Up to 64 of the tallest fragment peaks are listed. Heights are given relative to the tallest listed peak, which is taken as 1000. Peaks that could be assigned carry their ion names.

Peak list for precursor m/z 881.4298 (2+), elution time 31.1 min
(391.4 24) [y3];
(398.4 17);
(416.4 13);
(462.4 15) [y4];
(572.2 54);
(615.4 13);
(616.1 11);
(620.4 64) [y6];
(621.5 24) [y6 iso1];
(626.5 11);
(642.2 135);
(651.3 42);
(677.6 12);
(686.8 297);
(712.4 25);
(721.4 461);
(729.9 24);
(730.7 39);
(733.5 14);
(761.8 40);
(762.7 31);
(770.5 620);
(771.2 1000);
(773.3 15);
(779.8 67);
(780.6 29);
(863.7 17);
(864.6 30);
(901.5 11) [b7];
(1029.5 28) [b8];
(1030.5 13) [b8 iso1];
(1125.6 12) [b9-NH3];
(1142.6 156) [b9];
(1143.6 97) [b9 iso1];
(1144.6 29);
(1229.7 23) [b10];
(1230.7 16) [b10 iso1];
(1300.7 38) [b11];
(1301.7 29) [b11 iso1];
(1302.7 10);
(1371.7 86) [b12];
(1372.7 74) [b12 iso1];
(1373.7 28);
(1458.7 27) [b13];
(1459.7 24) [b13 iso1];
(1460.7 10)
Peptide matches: {"QLQQQM[+15.9949]QQISAASVW": "90%"}
Molecular formula: C75H120N22O25S | Calculated monoisotopic mass: 1760.8516 Da | Mass error: -3.7 ppm | Explained intensity: 20% | Bonds covered: 7 of 14 | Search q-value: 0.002 | Protein: CUGBP Elav-like family member 1 (CELF1, Q92879) | Protein positions: 200-214 | Observed mass: 1760.845 Da

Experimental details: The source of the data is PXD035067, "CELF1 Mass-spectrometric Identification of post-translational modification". In terms of species, the sample is from Homo sapiens. Recorded for this sample: strain: MCF-10A; material: cells, GFP-CELF1 immunoprecipitate gel band; genotype: overexpression of GFP-tagged wild-type CELF1; extract: chymotrypsin digest. The peptides result from digestion with chymotrypsin. The spectra come from Orbitrap Fusion Lumos, and fragmentation was by CID. The fragment scans are low resolution (about ±0.5 m/z).